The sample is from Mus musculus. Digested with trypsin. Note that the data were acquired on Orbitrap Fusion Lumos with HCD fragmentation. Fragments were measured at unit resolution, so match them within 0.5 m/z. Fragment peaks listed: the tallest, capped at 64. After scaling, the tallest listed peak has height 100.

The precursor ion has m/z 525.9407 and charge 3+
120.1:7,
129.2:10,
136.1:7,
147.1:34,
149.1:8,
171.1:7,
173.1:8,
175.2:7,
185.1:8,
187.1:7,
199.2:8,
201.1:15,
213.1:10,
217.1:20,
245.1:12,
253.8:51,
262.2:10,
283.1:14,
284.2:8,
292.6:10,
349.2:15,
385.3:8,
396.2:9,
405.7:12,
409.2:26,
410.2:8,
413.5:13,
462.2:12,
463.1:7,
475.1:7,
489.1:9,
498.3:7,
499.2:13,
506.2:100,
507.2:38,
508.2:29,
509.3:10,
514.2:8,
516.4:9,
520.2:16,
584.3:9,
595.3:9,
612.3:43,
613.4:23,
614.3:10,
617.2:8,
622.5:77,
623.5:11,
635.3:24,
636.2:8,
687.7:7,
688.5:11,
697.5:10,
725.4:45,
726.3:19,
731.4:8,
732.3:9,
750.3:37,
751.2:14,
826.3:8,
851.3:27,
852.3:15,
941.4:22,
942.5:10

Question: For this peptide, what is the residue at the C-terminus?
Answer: That is arginine (R).

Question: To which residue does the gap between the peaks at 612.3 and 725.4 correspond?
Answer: The spacing comes out at 113.1. That corresponds to leucine or isoleucine (L/I), residue mass 113.1.

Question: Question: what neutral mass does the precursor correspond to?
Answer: A neutral mass of 1574.800 Da follows from (m/z − 1.00728) × 3.

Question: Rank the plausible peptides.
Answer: NLRDLLTDEPFSR, probability 0.99

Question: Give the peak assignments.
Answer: 120.1: F immonium, 175.2: y1, 245.1: y2-17, 253.8: y4^2+, 262.2: y2, 409.2: y3, 410.2: y3 isotope, 462.2: b8-18^2+, 499.2: b4, 506.2: y4, 507.2: y4 isotope, 520.2: parent-18^3+, 584.3: b10^2+ or a5, 595.3: b5-17, 612.3: b5, 617.2: y5-18, 635.3: y5, 636.2: y5 isotope, 725.4: b6, 726.3: b6 isotope, 731.4: y12^2+, 732.3: y6-18, 750.3: y6, 751.2: y6 isotope, 826.3: b7, 851.3: y7, 852.3: y7 isotope, 941.4: b8, 942.5: b8 isotope

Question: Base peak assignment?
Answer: The ion y4 accounts for m/z 506.2: the last 4 residues (PFSR), charge 1+.

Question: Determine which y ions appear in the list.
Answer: y1, y2, y3, y4, y5, y6, y7 and y12.